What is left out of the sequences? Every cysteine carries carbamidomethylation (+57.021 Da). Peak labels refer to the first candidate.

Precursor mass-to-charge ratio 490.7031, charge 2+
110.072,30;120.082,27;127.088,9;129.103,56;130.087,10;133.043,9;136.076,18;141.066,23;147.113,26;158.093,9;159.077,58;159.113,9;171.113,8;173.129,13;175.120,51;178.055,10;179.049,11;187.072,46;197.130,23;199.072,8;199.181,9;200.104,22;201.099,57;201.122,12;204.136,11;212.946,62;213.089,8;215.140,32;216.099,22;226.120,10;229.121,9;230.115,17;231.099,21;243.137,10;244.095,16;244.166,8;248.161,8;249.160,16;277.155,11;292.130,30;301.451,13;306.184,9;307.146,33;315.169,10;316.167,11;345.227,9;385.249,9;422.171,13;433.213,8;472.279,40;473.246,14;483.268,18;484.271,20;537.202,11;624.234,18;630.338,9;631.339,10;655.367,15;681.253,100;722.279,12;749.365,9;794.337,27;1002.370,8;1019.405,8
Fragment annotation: 147.113 is y1, 307.146 is y2, 422.171 is y3, 537.202 is y4, 624.234 is y5, 681.253 is y6, 794.337 is y7, 187.072 is b2, 129.103 is y1-H2O, 130.087 is y1-NH3, 159.077 is a2, 133.043 is imm C(cam)
Candidates:
1) GEIGSDDCK [0.99]
Chemical formula: C37H61N11O18S
Monoisotopic mass: 979.3917 Da
Explained intensity: 32%
Bonds covered: 7 of 8
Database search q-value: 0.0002
Organism: Danio rerio

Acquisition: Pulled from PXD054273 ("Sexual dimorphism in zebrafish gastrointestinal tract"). The sample derives from Danio rerio. Experimental condition: material: gastrointestinal tract. Protease used: trypsin. The fragmentation method was HCD, and the measurements were made on Q Exactive HF.